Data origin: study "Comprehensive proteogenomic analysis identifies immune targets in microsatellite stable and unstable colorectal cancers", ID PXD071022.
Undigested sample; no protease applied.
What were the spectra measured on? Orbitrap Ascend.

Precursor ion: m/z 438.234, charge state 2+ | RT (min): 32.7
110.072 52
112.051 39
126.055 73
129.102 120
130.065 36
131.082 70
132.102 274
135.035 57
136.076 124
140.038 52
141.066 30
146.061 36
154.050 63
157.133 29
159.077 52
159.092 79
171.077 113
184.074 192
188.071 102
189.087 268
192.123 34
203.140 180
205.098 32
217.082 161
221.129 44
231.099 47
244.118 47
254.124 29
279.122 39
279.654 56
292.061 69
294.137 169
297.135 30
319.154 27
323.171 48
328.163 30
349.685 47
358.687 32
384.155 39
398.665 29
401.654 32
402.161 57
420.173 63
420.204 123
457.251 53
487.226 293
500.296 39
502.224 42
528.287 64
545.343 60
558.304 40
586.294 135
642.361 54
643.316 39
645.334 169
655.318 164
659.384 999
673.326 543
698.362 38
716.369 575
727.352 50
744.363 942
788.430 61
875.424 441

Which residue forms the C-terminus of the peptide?
Leucine or isoleucine, i.e. L/I.

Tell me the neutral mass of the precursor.
By the relation M = (m/z − 1.00728) × 2, M is 874.453 Da.

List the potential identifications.
SENRVSAL
Estimated probability: 99%

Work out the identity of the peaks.
131.082 -> internal SA-CO | 132.102 -> y1 | 141.066 -> internal SA-H2O | 159.077 -> internal SA | 189.087 -> a2 | 203.140 -> y2 | 217.082 -> b2 | 244.118 -> b4²⁺ | 328.163 -> b6-H2O²⁺ | 457.251 -> internal NRVS | 487.226 -> b4 | 545.343 -> y5 | 558.304 -> a5 | 586.294 -> b5 | 642.361 -> y6-NH3 | 645.334 -> a6 | 655.318 -> b6-H2O | 659.384 -> y6 | 673.326 -> b6 | 716.369 -> a7 | 744.363 -> b7 | 788.430 -> y7